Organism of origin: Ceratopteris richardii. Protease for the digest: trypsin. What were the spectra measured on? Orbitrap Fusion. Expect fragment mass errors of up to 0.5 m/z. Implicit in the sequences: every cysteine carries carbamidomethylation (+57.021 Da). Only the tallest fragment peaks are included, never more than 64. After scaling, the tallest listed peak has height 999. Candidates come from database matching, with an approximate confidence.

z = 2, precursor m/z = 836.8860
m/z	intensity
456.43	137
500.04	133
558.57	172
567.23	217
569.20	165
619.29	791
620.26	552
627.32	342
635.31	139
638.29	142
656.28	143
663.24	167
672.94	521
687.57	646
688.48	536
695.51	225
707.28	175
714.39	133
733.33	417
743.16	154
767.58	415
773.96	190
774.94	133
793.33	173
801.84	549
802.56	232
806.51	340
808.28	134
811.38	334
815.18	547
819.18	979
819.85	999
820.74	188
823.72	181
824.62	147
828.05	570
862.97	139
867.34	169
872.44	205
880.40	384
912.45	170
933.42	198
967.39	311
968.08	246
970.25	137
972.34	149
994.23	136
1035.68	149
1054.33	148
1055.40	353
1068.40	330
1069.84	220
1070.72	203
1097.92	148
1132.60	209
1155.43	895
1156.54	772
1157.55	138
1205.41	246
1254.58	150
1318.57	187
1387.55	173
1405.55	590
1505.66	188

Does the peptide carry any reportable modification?
Modifications to report: none.

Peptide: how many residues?
15 residues.

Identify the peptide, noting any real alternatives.
APVSYSTSFNPSMER (very high)

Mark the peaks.
619.29  y5
733.33  y6
880.40  y7
967.39  y8
1068.40  y9
1155.43  y10
1318.57  y11
1405.55  y12
801.84  y14^2
793.33  b8
1054.33  b10
1387.55  y12-H2O
912.45  a9
828.05  p-H2O^2
1156.54  y10 iso1

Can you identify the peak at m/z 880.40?
Ion: y7. m/z: 880.40. Corresponds to the last 7 residues (FNPSMER), charge 1+.

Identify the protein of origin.
Fe2OG dioxygenase domain-containing protein (KP509_02G061400, A0A8T2VDH1), residues 126 to 140.